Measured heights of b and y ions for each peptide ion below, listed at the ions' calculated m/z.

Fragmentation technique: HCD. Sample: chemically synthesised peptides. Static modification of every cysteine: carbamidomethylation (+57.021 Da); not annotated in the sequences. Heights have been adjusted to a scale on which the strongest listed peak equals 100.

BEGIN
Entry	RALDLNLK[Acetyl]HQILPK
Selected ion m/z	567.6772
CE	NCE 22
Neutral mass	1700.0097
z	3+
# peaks
'147.113': 3 y(1)+
'244.166': 41 y(2)+
'357.250': 5 y(3)+
'368.229': 8 y(6)++
'453.282': 4 y(7)++
'456.257': 12 b(4)+
'483.790': 3 b(8)++
'509.824': 5 y(8)++
'552.320': 10 b(9)++
'569.341': 3 b(5)+
'598.392': 6 y(5)+
'616.349': 16 b(10)++
'623.388': 22 y(10)++
'672.891': 43 b(11)++
'683.383': 9 b(6)+
'729.433': 100 b(12)++
'735.451': 20 y(6)+
'796.468': 4 b(7)+
'905.557': 6 y(7)+
'966.573': 6 b(8)+
'1018.641': 1 y(8)+
END

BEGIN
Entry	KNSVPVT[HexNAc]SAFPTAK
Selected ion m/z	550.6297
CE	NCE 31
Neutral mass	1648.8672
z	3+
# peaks
'147.113': 12 y(1)+
'218.150': 14 y(2)+
'243.145': 29 b(2)+
'263.653': 5 b(5)++
'319.198': 4 y(3)+
'330.177': 11 b(3)+
'416.250': 100 y(4)+
'429.246': 100 b(4)+
'526.298': 5 b(5)+
'563.319': 32 y(5)+
'625.367': 19 b(6)+
'634.356': 23 y(6)+
'721.388': 34 y(7)+
'1320.705': 4 y(11)+
END

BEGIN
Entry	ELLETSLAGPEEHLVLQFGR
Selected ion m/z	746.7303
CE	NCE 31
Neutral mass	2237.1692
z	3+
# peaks
'175.119': 10 y(1)+
'232.140': 6 y(2)+
'243.134': 74 b(2)+
'356.218': 10 b(3)+
'379.209': 10 y(3)+
'485.285': 8 y(8)++
'507.267': 11 y(4)+
'549.806': 2 y(9)++
'586.308': 2 b(5)+
'620.352': 22 y(5)+
'662.854': 32 y(11)++
'673.340': 2 b(6)+
'691.365': 100 y(12)++
'719.420': 25 y(6)+
'726.883': 97 y(13)++
'783.425': 40 y(14)++
'826.941': 55 y(15)++
'832.504': 18 y(7)+
'877.465': 74 y(16)++
'941.987': 45 y(17)++
'969.563': 22 y(8)+
'998.529': 28 y(18)++
'1098.605': 7 y(9)+
'1227.648': 3 y(10)+
'1324.701': 13 y(11)+
'1381.722': 18 y(12)+
'1452.759': 10 y(13)+
END

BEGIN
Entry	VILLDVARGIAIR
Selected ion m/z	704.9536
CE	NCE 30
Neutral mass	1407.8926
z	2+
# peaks
'175.119': 56 y(1)+
'213.160': 24 b(2)+
'288.203': 3 y(2)+
'326.244': 21 b(3)+
'428.280': 100 y(8)++
'485.793': 3 y(9)++
'529.346': 13 y(5)+
'598.877': 12 y(11)++
'970.579': 3 y(9)+
'1050.667': 4 b(10)+
'1121.704': 13 b(11)+
'1234.788': 27 b(12)+
END

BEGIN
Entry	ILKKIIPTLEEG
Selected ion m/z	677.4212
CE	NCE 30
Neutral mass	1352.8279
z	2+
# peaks
'205.082': 23 y(2)+
'227.175': 28 b(2)+
'334.124': 18 y(3)+
'355.270': 10 b(3)+
'447.209': 8 y(4)+
'454.321': 17 b(8)++
'483.365': 35 b(4)+
'510.863': 27 b(9)++
'548.256': 2 y(5)+
'564.337': 5 y(10)++
'575.384': 67 b(10)++
'596.449': 41 b(5)+
'620.879': 7 y(11)++
'639.905': 38 b(11)++
'645.309': 86 y(6)+
'709.533': 100 b(6)+
'758.393': 12 y(7)+
'806.586': 5 b(7)+
'907.634': 23 b(8)+
'999.572': 8 y(9)+
'1020.718': 34 b(9)+
'1127.667': 16 y(10)+
'1149.760': 33 b(10)+
'1240.751': 3 y(11)+
END

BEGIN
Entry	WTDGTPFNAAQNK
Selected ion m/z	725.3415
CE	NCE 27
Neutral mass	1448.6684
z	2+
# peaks
'147.113': 2 y(1)+
'261.156': 6 y(2)+
'288.134': 17 b(2)+
'389.214': 5 y(3)+
'403.161': 4 b(3)+
'445.230': 11 y(8)++
'460.183': 3 b(4)+
'460.251': 9 y(4)+
'531.289': 6 y(5)+
'561.230': 8 b(5)+
'632.302': 3 y(12)++
'645.331': 9 y(6)+
'792.400': 4 y(7)+
'889.453': 100 y(8)+
'990.500': 6 y(9)+
'1047.522': 14 y(10)+
'1162.549': 36 y(11)+
'1263.596': 12 y(12)+
END

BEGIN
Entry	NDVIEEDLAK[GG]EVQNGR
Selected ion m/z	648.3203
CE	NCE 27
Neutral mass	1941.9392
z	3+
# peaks
'175.119': 6 y(1)+
'230.077': 100 b(2)+
'232.140': 15 y(2)+
'329.146': 96 b(3)+
'346.183': 21 y(3)+
'442.230': 8 b(4)+
'472.749': 14 y(7)++
'474.242': 54 y(4)+
'508.268': 17 y(8)++
'564.810': 12 y(9)++
'571.272': 4 b(5)+
'573.310': 37 y(5)+
'622.323': 8 y(10)++
'686.844': 15 y(11)++
'702.353': 62 y(6)+
'751.366': 59 y(12)++
'799.389': 14 b(13)++
'807.908': 54 y(13)++
'857.442': 17 y(14)++
'914.955': 4 y(15)++
'944.491': 34 y(7)+
'1015.528': 62 y(8)+
'1128.612': 20 y(9)+
'1243.639': 6 y(10)+
'1372.682': 5 y(11)+
END

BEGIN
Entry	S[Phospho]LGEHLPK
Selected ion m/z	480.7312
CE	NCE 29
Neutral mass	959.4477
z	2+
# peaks
'147.113': 38 y(1)+
'244.166': 100 y(2)+
'281.090': 5 b(2)+
'312.179': 3 y(5)++
'338.111': 3 b(3)+
'340.690': 12 y(6)++
'357.250': 21 y(3)+
'397.232': 17 y(7)++
'494.309': 18 y(4)+
'604.213': 8 b(5)+
'623.351': 21 y(5)+
'680.373': 79 y(6)+
'793.457': 9 y(7)+
END